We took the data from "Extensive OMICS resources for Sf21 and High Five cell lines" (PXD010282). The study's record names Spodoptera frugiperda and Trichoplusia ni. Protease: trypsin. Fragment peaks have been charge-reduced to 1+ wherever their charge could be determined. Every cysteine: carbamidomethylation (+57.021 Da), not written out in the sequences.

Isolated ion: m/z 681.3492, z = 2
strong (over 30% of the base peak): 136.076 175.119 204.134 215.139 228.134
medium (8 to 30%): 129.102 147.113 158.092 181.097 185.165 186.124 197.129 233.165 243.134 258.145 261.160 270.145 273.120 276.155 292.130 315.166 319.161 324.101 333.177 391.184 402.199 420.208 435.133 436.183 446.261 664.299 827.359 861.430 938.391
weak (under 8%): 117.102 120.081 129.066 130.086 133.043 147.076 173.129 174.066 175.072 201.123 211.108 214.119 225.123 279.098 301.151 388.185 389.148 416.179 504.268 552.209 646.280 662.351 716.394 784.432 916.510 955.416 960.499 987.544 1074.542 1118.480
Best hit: SSINVSDNVLEGK
Probability: 99%
PTMs: none
Molecular formula: C56H96N16O23
Calculated monoisotopic mass: 1360.6834 Da
Matched intensity: 21%
Backbone bonds with an ion: 8 of 12
Protein: SFRICE_023129 (SFRICE_023129, A0A2H1W6M4)
Protein positions: 1547-1559
Protein's organism: Spodoptera frugiperda
Observed mass: 1360.684 Da
Order not shown by the fragments: S6-V9
Marked peaks: 147.113 [y1] | 204.134 [y2] | 333.177 [y3] | 446.261 [y4] | 861.430 [y8] | 960.499 [y9] | 1074.542 [y10] | 175.072 [b2] | 402.199 [b4] | 129.102 [y1-H2O] | 130.086 [y1-NH3] | 186.124 [y2-H2O] | 315.166 [y3-H2O] | 270.145 [b3-H2O] | 147.076 [a2]